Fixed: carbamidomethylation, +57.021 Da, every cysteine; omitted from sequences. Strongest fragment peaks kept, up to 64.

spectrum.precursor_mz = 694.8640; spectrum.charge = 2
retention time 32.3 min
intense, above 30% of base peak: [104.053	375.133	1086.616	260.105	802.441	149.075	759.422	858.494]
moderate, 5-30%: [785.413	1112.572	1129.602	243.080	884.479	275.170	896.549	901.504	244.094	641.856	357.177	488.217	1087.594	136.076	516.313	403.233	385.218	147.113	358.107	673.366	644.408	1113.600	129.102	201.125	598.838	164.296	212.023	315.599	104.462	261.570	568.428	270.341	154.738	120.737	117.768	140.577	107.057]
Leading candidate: MQDLVDK[Carbamyl]LQQK
How sure: 0.85
Alternatives: none found
PTMs: carbamylation on K7 | Share of listed intensity explained: 57% | Bonds covered: 8 of 10 | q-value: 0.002 | Protein: Myosin heavy chain, muscle (ANN_16030, A0ABQ8SHU0) | Residues: 2548-2558 | Species: Periplaneta americana | Observed mass: 1387.713 Da
Peak assignments:
imm. M 104.053
b3 375.133
b2 260.105
y6 802.441
y6-NH3 785.413
y9 1129.602
b2-NH3 243.080
y7-NH3 884.479
y2 275.170
y7 901.504
int. QD 244.094
int. QDL 357.177
b4 488.217
y4 516.313
y3 403.233
y3-H2O 385.218
y1 147.113
b3-NH3 358.107
y1-H2O 129.102

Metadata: Sampled organism(s): Periplaneta americana. The proteins underwent trypsin digestion. Instrument and fragmentation method: Q Exactive, HCD.